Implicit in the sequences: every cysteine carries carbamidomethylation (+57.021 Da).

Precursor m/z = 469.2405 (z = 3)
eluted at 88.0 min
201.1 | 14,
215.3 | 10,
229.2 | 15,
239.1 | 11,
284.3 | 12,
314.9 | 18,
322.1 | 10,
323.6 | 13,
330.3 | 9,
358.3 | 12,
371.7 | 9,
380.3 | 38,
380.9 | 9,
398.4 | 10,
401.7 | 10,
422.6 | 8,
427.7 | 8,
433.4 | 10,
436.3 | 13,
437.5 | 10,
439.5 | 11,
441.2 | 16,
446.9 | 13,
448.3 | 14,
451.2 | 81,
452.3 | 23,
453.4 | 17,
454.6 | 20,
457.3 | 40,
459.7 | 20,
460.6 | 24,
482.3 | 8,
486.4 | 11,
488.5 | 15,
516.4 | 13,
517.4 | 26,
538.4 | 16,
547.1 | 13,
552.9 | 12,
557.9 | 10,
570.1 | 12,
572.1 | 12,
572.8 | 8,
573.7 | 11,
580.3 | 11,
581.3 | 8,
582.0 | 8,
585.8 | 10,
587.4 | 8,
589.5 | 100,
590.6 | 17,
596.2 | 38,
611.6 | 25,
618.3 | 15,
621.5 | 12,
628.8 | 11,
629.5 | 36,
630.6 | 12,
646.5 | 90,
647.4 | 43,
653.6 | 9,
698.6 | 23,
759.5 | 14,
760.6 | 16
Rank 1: DLTTSEIEEQIK, probability 99%
PTMs: none | Explained intensity: 27% | Measured neutral mass: 1404.700 Da | Residues whose order the peaks leave open: D1-L2, S5-E6, E9-K12
Annotation:
y10++	589.5
y5	646.5
y6++	380.3
y4	517.4
b7	760.6
y8++	488.5
b2	229.2
y6	759.5
b3	330.3

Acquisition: The biological material was derived from Staphylococcus aureus subsp. aureus str. Newman. The protease used was trypsin. Peptide fragmentation: CID. Low-resolution MS/MS; allow 0.5 m/z on fragment masses.